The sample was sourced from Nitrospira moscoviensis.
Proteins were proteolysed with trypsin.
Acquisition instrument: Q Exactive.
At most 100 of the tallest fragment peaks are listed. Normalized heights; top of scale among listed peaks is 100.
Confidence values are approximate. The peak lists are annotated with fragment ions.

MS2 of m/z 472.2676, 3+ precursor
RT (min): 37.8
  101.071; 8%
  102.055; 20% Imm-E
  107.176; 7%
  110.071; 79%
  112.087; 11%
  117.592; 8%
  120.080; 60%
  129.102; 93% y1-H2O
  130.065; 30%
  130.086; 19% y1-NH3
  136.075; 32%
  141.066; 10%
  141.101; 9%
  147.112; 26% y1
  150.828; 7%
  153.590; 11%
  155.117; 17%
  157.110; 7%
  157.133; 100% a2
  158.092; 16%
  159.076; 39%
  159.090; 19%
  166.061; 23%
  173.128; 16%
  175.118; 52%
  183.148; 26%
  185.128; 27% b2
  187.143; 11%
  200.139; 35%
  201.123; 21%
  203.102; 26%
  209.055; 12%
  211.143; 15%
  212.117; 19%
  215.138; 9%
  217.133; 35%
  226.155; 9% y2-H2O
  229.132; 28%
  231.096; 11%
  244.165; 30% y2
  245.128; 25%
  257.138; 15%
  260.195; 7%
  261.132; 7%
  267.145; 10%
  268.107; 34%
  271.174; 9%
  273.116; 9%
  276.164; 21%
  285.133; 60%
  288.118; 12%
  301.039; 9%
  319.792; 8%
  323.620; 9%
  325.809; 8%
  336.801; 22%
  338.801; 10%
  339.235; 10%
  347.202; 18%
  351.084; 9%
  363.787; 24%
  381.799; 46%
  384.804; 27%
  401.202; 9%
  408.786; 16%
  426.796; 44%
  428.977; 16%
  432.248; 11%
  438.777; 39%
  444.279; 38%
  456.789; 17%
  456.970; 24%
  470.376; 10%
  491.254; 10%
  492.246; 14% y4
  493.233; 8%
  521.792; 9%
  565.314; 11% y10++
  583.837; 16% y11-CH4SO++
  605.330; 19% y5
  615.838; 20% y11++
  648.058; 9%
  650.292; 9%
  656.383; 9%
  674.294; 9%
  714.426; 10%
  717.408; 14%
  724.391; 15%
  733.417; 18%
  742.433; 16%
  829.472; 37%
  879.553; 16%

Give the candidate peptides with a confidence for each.
ALTGEPLKITM[+15.9949]PK
Reliability: high

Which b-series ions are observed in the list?
b2.